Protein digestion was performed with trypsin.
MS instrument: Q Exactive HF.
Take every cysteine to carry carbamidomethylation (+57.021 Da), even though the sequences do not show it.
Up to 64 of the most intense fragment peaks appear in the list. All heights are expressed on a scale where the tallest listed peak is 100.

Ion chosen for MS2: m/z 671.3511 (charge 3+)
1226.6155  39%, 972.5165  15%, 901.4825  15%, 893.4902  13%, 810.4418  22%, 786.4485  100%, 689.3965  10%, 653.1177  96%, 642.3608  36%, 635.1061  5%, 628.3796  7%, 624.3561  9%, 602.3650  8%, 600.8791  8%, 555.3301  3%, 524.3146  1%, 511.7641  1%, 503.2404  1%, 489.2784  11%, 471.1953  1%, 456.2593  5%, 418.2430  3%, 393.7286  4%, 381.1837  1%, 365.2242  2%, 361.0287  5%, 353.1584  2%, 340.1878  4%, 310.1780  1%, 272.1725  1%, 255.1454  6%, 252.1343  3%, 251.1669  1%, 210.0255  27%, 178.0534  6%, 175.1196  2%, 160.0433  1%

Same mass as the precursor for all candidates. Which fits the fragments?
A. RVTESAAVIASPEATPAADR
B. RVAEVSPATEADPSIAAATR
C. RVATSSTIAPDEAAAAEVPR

RVAEVSPATEADPSIAAATR (B). The number of matched b and y ions is 1 for A, 13 for B and 3 for C.

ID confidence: 0.99
Assignments: 175.1196 (y1); 393.7286 (y8²⁺); 418.2430 (y4); 456.2593 (b4); 489.2784 (y5); 511.7641 (b10-H2O²⁺); 555.3301 (b5); 602.3650 (y6); 642.3608 (b6); 689.3965 (y7); 786.4485 (y8); 893.4902 (b9-H2O); 901.4825 (y9); 972.5165 (y10); 1226.6155 (b12)